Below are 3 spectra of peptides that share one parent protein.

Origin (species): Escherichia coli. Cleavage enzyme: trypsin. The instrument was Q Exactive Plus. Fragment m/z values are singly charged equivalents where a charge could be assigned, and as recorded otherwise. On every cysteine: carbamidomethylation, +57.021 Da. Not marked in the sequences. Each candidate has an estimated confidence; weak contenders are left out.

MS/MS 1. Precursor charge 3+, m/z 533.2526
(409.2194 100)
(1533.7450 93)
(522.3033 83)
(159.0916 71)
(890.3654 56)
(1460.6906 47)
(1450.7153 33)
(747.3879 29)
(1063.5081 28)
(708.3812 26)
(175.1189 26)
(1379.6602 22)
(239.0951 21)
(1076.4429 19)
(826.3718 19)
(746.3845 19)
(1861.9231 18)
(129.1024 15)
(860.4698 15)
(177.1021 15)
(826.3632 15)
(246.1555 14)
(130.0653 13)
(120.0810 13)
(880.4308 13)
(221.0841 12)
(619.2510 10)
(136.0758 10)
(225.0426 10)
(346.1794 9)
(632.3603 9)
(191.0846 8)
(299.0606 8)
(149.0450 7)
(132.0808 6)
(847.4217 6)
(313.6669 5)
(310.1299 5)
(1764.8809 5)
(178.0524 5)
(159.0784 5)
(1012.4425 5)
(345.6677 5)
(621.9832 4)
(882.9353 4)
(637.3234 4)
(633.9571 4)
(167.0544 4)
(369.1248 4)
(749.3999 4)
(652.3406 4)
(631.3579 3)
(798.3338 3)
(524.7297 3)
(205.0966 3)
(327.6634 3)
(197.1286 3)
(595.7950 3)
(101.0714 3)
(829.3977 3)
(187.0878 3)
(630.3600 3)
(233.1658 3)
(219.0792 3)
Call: M[Oxidation]AERDVGDWLYAR
Confidence: near certain
Not ruled out: -
Interpreted peaks:
(409.2194 100) "y3"
(1533.7450 93) "?"
(522.3033 83) "y4"
(159.0916 71) "immonium W"
(890.3654 56) "b8"
(1460.6906 47) "?"
(1450.7153 33) "y12"
(747.3879 29) "?"
(1063.5081 28) "?"
(708.3812 26) "y5"
(175.1189 26) "y1"
(1379.6602 22) "y11"
(239.0951 21) "?"
(1076.4429 19) "b9"
(826.3718 19) "b8-CH4SO"
(746.3845 19) "?"
(1861.9231 18) "?"
(129.1024 15) "?"
(860.4698 15) "?"
(177.1021 15) "?"
(826.3632 15) "?"
(246.1555 14) "y2"
(130.0653 13) "?"
(120.0810 13) "?"
(880.4308 13) "y7"
(221.0841 12) "?"
(619.2510 10) "b5"
(136.0758 10) "immonium Y"
(225.0426 10) "?"
(346.1794 9) "y5-NH3^2+"
(632.3603 9) "?"
(191.0846 8) "a2"
(299.0606 8) "?"
(149.0450 7) "?"
(132.0808 6) "?"
(847.4217 6) "?"
(313.6669 5) "?"
(310.1299 5) "b5^2+"
(1764.8809 5) "?"
(178.0524 5) "?"
(159.0784 5) "?"
(1012.4425 5) "b9-CH4SO"
(345.6677 5) "?"
(621.9832 4) "?"
(882.9353 4) "?"
(637.3234 4) "?"
(633.9571 4) "?"
(167.0544 4) "?"
(369.1248 4) "?"
(749.3999 4) "?"
(652.3406 4) "?"
(631.3579 3) "?"
(798.3338 3) "?"
(524.7297 3) "?"
(205.0966 3) "?"
(327.6634 3) "?"
(197.1286 3) "?"
(595.7950 3) "?"
(101.0714 3) "?"
(829.3977 3) "?"
(187.0878 3) "?"
(630.3600 3) "?"
(233.1658 3) "?"
(219.0792 3) "b2"

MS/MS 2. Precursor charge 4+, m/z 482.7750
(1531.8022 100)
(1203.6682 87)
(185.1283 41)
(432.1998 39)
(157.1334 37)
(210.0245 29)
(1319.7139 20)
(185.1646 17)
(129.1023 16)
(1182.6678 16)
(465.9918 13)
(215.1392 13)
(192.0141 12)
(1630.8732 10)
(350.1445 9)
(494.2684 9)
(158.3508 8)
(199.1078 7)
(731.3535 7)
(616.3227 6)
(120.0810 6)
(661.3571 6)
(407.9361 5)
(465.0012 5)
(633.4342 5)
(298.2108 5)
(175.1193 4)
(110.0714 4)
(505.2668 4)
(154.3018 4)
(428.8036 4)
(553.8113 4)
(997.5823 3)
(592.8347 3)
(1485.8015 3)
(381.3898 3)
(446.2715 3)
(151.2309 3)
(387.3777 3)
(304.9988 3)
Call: LAIVPDHPLLKDAIPCR
Confidence: near certain
Not ruled out: -
Interpreted peaks:
(1531.8022 100) "y13"
(1203.6682 87) "?"
(185.1283 41) "b2"
(432.1998 39) "y3"
(157.1334 37) "a2"
(210.0245 29) "?"
(1319.7139 20) "y11"
(185.1646 17) "?"
(129.1023 16) "?"
(1182.6678 16) "y10"
(465.9918 13) "?"
(215.1392 13) "?"
(192.0141 12) "?"
(1630.8732 10) "y14"
(350.1445 9) "int PDH"
(494.2684 9) "?"
(158.3508 8) "?"
(199.1078 7) "?"
(731.3535 7) "y6"
(616.3227 6) "y5"
(120.0810 6) "?"
(661.3571 6) "?"
(407.9361 5) "?"
(465.0012 5) "?"
(633.4342 5) "?"
(298.2108 5) "b3"
(175.1193 4) "y1"
(110.0714 4) "immonium H"
(505.2668 4) "?"
(154.3018 4) "?"
(428.8036 4) "?"
(553.8113 4) "?"
(997.5823 3) "?"
(592.8347 3) "?"
(1485.8015 3) "?"
(381.3898 3) "?"
(446.2715 3) "?"
(151.2309 3) "?"
(387.3777 3) "?"
(304.9988 3) "?"

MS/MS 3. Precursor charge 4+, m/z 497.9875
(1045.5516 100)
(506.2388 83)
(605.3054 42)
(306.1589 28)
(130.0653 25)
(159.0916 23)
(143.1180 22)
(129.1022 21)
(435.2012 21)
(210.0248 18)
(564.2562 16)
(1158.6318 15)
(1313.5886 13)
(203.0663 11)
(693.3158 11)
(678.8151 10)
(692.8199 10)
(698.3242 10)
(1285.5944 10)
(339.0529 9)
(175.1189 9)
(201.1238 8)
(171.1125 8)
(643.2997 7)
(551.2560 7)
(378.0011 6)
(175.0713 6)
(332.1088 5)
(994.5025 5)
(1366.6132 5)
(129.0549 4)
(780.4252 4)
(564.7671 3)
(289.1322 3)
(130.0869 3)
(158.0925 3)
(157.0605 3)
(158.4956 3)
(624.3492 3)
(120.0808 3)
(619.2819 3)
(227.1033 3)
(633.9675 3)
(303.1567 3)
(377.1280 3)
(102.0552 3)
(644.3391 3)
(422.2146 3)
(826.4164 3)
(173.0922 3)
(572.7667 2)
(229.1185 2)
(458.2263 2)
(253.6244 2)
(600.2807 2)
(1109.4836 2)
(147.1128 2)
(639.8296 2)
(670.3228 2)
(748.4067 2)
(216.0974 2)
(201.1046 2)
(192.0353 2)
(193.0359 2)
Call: GLNHEFKEGDWAVAEMR
Confidence: near certain
Not ruled out: -
Interpreted peaks:
(1045.5516 100) "?"
(506.2388 83) "y4"
(605.3054 42) "y5"
(306.1589 28) "y2"
(130.0653 25) "?"
(159.0916 23) "immonium W"
(143.1180 22) "a2"
(129.1022 21) "?"
(435.2012 21) "y3"
(210.0248 18) "?"
(564.2562 16) "b10^2+"
(1158.6318 15) "?"
(1313.5886 13) "b11"
(203.0663 11) "?"
(693.3158 11) "b12^2+ 13C"
(678.8151 10) "?"
(692.8199 10) "b12^2+"
(698.3242 10) "b6"
(1285.5944 10) "a11"
(339.0529 9) "?"
(175.1189 9) "y1"
(201.1238 8) "?"
(171.1125 8) "b2"
(643.2997 7) "?"
(551.2560 7) "b5"
(378.0011 6) "?"
(175.0713 6) "?"
(332.1088 5) "?"
(994.5025 5) "?"
(1366.6132 5) "b12-H2O"
(129.0549 4) "?"
(780.4252 4) "?"
(564.7671 3) "?"
(289.1322 3) "y2-NH3"
(130.0869 3) "?"
(158.0925 3) "y1-NH3"
(157.0605 3) "?"
(158.4956 3) "?"
(624.3492 3) "?"
(120.0808 3) "immonium F"
(619.2819 3) "?"
(227.1033 3) "?"
(633.9675 3) "?"
(303.1567 3) "y5^2+"
(377.1280 3) "?"
(102.0552 3) "immonium E"
(644.3391 3) "?"
(422.2146 3) "b4"
(826.4164 3) "b7"
(173.0922 3) "?"
(572.7667 2) "?"
(229.1185 2) "?"
(458.2263 2) "?"
(253.6244 2) "y4^2+"
(600.2807 2) "?"
(1109.4836 2) "?"
(147.1128 2) "?"
(639.8296 2) "?"
(670.3228 2) "?"
(748.4067 2) "?"
(216.0974 2) "?"
(201.1046 2) "?"
(192.0353 2) "?"
(193.0359 2) "?"

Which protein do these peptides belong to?
Exoribonuclease 2 (rnb, Q8X7D6).

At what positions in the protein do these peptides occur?
LAIVPDHPLLKDAIPCR (97-113), GLNHEFKEGDWAVAEMR (117-133), MAERDVGDWLYAR (540-552).

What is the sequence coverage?
In residues: 47 of 644, or 7%.